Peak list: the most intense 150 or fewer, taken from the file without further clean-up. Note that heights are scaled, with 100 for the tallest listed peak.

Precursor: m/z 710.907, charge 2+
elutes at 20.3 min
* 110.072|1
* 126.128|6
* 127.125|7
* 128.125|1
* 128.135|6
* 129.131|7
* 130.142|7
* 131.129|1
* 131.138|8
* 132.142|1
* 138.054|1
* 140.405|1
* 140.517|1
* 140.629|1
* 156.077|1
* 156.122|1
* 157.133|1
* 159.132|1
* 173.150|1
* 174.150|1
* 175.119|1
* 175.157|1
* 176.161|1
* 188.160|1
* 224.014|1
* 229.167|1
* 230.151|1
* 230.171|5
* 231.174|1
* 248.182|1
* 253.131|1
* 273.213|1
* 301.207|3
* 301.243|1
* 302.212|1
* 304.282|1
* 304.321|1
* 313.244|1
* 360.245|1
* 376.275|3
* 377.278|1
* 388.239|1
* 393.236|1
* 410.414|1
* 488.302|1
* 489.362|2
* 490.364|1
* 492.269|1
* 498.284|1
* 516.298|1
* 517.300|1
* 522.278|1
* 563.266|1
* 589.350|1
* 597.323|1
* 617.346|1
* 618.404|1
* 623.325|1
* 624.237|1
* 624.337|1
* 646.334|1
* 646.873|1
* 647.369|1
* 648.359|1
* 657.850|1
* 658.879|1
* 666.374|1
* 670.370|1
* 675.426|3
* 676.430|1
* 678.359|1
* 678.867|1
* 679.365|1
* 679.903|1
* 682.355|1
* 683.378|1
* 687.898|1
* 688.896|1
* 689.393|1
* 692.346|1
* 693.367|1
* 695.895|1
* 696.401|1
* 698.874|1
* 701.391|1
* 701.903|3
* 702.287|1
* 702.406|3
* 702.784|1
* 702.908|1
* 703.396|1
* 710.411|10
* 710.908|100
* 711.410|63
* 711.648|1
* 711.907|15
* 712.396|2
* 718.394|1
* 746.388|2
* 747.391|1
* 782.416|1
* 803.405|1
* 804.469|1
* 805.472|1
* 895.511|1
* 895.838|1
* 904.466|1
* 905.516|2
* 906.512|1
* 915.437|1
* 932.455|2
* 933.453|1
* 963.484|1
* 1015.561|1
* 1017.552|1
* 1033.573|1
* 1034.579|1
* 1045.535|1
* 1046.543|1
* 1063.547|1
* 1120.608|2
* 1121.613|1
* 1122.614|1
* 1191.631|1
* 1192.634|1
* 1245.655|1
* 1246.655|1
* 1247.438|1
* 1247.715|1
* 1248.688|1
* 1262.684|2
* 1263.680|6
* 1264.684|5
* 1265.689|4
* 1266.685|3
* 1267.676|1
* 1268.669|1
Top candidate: [TMT6plex]-ASQTEGELK[TMT6plex] (confident)
Elemental formula: C55[13C]8H107N13[15N]2O21 | Calculated monoisotopic mass: 1419.7975 Da | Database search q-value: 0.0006 | Organism: Rattus norvegicus | Measured neutral mass: 1419.799 Da | Specificity: one end was not made by the enzyme | Order not shown by the fragments: none
Explained peaks:
* 126.128 = reporter ion
* 127.125 = reporter ion
* 128.125 = reporter ion
* 128.135 = reporter ion
* 129.131 = reporter ion
* 130.142 = reporter ion
* 131.138 = reporter ion
* 132.142 = reporter ion M+1
* 230.171 = intact tag
* 231.174 = intact tag M+1
* 273.213 = a1
* 301.207 = b1
* 302.212 = b1 M+1
* 360.245 = a2
* 376.275 = y1
* 377.278 = y1 M+1
* 388.239 = b2
* 488.302 = a3
* 489.362 = y2
* 490.364 = y2 M+1
* 498.284 = b3-H2O
* 516.298 = b3
* 517.300 = b3 M+1
* 589.350 = a4
* 617.346 = b4
* 618.404 = y3
* 675.426 = y4
* 676.430 = y4 M+1
* 701.903 = precursor-H2O^2+
* 702.406 = precursor-H2O^2+ M+1
* 702.908 = precursor-H2O^2+ M+2
* 710.908 = precursor^2+
* 711.410 = precursor^2+ M+1
* 711.907 = precursor^2+ M+2
* 718.394 = a5
* 746.388 = b5
* 747.391 = b5 M+1
* 803.405 = b6
* 804.469 = y5
* 805.472 = y5 M+1
* 905.516 = y6
* 906.512 = y6 M+1
* 932.455 = b7
* 933.453 = b7 M+1
* 1015.561 = y7-H2O
* 1033.573 = y7
* 1034.579 = y7 M+1
* 1045.535 = b8
* 1046.543 = b8 M+1
* 1120.608 = y8
* 1121.613 = y8 M+1
* 1122.614 = y8 M+2

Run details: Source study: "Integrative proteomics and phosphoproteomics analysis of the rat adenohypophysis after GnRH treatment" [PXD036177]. The sample was sourced from Rattus norvegicus. The sample: material: adenohypophysis; multiplexed conditions: negative control and GnRH (gonadorelin) treated. Digestion enzyme: trypsin. MS instrument: Q Exactive HF | fragmentation: HCD.